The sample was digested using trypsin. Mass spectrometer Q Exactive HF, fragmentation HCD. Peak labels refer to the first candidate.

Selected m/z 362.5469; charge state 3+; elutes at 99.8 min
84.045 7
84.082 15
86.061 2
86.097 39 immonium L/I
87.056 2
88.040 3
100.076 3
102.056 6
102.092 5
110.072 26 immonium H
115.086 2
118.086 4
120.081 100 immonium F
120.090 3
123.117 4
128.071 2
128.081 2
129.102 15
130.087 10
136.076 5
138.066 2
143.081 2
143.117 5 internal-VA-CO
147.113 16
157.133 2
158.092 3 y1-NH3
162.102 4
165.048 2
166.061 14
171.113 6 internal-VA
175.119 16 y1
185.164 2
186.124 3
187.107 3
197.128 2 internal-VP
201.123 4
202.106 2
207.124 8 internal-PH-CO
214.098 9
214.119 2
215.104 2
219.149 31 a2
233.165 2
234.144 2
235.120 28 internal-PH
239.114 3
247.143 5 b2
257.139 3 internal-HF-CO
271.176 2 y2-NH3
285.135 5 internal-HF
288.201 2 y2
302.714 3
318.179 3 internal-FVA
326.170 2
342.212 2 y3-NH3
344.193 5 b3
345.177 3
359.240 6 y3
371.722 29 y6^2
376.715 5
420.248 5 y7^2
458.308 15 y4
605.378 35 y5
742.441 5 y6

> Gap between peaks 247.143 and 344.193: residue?
With a residue mass of 97.053, proline (P) matches the gap of 97.050.

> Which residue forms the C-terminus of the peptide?
Arginine, written R.

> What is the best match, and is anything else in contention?
FVPHFVALR
Posterior probability: 0.99
Next best: none

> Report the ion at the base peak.
The m/z 120.081 peak is immonium F, meaning the immonium ion of phenylalanine.

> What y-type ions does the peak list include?
y1, y2, y3, y4, y5, y6 and y7.